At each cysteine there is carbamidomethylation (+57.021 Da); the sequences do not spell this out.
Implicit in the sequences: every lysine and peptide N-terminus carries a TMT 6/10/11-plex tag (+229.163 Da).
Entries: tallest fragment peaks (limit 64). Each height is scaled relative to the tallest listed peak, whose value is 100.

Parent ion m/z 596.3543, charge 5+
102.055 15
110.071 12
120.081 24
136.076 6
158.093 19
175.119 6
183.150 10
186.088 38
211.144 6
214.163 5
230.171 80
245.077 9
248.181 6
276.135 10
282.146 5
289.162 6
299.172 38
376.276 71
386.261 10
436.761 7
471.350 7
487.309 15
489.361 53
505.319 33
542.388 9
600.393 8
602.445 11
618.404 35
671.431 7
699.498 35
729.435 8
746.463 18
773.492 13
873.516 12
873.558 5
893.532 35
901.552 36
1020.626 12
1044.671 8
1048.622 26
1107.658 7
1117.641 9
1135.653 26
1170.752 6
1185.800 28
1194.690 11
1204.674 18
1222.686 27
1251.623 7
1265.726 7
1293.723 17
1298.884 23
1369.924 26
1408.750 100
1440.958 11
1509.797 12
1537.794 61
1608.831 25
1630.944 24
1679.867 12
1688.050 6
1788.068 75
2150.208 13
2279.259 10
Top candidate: EGKQFSSADEAALKEPIIK
Confidence in the match: 0.99
Modified residues: only the fixed ones | Monoisotopic mass: 2976.7307 Da | Error: +1.5 ppm | Matched intensity: 68% | Cleavages seen: 16 of 18 | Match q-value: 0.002 | Protein match: Methylcrotonoyl-CoA carboxylase beta chain, mitochondrial (MCCC2, Q9HCC0) | Position in protein: 493-511 | Species: Homo sapiens | Precursor neutral mass: 2976.735 Da | Order taken from the database: E1-K3
Peak annotations: y(1) at 376.276, y(2) at 489.361, y(3) at 602.445, y(4) at 699.498, y(6) at 1185.800, y(7) at 1298.884, y(8) at 1369.924, y(9) at 1440.958, b(3) at 773.492, b(4) at 901.552, b(5) at 1048.622, b(6) at 1135.653, b(7) at 1222.686, b(8) at 1293.723, b(9) at 1408.750, b(10) at 1537.794, b(11) at 1608.831, b(12) at 1679.867, b(14) at 2150.208, b(15) at 2279.259, y(2)-H2O at 471.350, b(6)-H2O at 1117.641, b(7)-H2O at 1204.674, a(4) at 873.558, a(5) at 1020.626, a(6) at 1107.658, a(7) at 1194.690, a(8) at 1265.726, a(10) at 1509.797, int. PI-CO at 183.150, int. PI at 211.144, int. DE at 245.077, int. QF at 276.135, int. KE at 487.309, int. ALK at 542.388, int. LKE at 600.393, int. ALKE at 671.431, immonium E at 102.055, immonium F at 120.081, whole tag at 230.171

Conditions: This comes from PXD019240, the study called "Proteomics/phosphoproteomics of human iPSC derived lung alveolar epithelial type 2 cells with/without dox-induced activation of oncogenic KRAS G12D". The sample material stems from Homo sapiens. Recorded for this sample: strain: iPSC line with NKX2-1 GFP and SFTPC tdTomato reporters; material: iPSC-derived alveolar epithelial type 2 cells; genotype: doxycycline-inducible KRAS G12D in AAVS1; extract: whole proteome; tmt mix: doxycycline vs vehicle. The proteins underwent trypsin digestion. Recorded on Q Exactive HF-X. Where isotope peaks gave a fragment's charge, it was converted to its singly charged m/z.